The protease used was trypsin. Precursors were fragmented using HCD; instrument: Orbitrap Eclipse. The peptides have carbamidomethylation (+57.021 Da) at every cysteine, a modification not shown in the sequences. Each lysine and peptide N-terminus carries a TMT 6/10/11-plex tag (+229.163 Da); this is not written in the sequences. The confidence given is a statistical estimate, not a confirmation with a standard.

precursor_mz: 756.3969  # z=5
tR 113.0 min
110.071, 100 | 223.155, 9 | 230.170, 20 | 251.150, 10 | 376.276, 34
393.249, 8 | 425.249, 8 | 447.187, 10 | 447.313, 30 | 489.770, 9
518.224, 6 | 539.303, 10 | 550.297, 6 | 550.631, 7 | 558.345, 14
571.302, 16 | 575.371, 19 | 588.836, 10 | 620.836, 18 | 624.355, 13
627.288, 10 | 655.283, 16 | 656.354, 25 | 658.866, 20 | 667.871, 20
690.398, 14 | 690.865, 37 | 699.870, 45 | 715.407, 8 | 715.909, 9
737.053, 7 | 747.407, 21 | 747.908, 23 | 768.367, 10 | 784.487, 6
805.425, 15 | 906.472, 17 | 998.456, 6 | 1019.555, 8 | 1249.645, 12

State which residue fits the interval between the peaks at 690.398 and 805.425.
With a residue mass of 115.027, aspartate (D) matches the gap of 115.027.

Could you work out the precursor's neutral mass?
Neutral mass = 5 × (m/z − 1.00728) = 3776.948 Da.

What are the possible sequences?
KM[Oxidation]DEYVASLHLPSFDAHLTELTDDQAK (confidence 99%)

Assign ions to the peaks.
- y1, 376.276
- y2, 447.313
- y3, 575.371
- y4, 690.398
- y5, 805.425
- y6, 906.472
- y7, 1019.555
- y9, 1249.645
- b3++, 425.249
- b4++, 489.770
- b5++, 571.302
- b6++, 620.836
- b7++, 656.354
- b8++, 699.870
- b10+++, 550.297
- y3-NH3, 558.345
- b8-H2O++, 690.865
- b9-H2O++, 747.407
- int. LH-CO, 223.155
- int. LH, 251.150
- int. PSFD, 447.187
- int. PSFDA, 518.224
- int. PSFDAH, 655.283
- imm(H), 110.071
- cleaved tag, 230.170
- b10+++ iso1, 550.631
- b9-H2O++ iso1, 747.908